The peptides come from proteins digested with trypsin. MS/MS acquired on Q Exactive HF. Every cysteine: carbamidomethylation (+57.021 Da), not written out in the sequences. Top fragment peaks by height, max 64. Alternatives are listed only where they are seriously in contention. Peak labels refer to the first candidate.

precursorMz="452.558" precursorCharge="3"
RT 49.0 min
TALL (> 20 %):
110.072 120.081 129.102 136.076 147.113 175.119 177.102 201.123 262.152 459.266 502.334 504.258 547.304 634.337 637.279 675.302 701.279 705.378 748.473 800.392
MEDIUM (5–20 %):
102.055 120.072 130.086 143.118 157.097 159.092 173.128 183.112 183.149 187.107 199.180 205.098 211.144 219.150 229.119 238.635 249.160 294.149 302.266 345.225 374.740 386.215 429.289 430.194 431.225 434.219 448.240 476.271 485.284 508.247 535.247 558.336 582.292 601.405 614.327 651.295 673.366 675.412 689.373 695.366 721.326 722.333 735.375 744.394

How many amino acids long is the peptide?
11 residues.

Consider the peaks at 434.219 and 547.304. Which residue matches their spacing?
Measured gap 113.085 versus residue mass 113.084: a match to leucine or isoleucine (L/I).

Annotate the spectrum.
136.076: imm(Y), 175.119: y1, 431.225: parent-CH4SO+++, 434.219: y3, 504.258: b4, 547.304: y4, 634.337: y5, 651.295: b5, 705.378: y6, 722.333: b6

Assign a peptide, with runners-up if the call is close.
SRPYM(+15.99)ASLQMR (confidence 99%)

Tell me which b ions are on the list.
b4, b5 and b6.

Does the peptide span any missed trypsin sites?
None.

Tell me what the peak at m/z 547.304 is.
The peak at m/z 547.304 is y4: the last 4 residues (LQMR), charge 1+.

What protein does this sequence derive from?
Myeloblastin (PRTN3, P24158), residues 38 to 48.